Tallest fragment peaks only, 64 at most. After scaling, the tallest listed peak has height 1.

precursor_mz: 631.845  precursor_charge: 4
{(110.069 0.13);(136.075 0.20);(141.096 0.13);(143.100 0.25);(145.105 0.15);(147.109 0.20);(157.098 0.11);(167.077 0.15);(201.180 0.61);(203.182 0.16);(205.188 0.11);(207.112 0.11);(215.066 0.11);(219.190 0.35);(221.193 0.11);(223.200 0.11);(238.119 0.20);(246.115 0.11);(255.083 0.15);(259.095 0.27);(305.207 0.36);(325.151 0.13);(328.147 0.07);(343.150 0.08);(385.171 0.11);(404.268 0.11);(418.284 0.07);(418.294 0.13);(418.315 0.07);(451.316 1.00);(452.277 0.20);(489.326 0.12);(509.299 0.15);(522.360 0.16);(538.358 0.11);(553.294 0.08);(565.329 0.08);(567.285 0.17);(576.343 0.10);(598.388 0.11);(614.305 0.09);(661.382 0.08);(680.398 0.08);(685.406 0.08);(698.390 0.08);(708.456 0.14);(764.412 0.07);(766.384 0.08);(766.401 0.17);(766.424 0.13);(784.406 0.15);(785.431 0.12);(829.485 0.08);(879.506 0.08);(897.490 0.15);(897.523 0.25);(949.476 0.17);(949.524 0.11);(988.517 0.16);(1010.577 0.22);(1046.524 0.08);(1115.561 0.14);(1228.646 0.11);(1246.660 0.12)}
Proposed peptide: (+304.21)-FGTSSLLPSASALDMGSFK(+304.21)
P(correct): 0.99
Elemental formula: C99[13C]14H182N26[15N]2O34S | Monoisotopic mass: 2523.3504 Da | Matched intensity: 25% | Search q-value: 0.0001 | Measured neutral mass: 2523.351 Da
Fragment annotation: 451.316 y1, 598.388 y2, 685.406 y3, 988.517 y6, 452.277 b1, 509.299 b2, 784.406 b5, 897.490 b6, 1010.577 b7, 949.476 y16-NH3^2, 766.401 b5-H2O

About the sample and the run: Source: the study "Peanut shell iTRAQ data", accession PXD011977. Organism(s): Arachis hypogaea. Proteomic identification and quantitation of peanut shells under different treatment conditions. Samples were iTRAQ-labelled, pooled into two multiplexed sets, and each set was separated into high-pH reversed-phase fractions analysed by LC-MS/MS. Experimental condition: run type: fraction series; material: shell; extract: high-pH reversed-phase peptide fraction; itraq channels: mixed treatment conditions. The proteins underwent trypsin digestion. The measurements were made on TripleTOF 5600.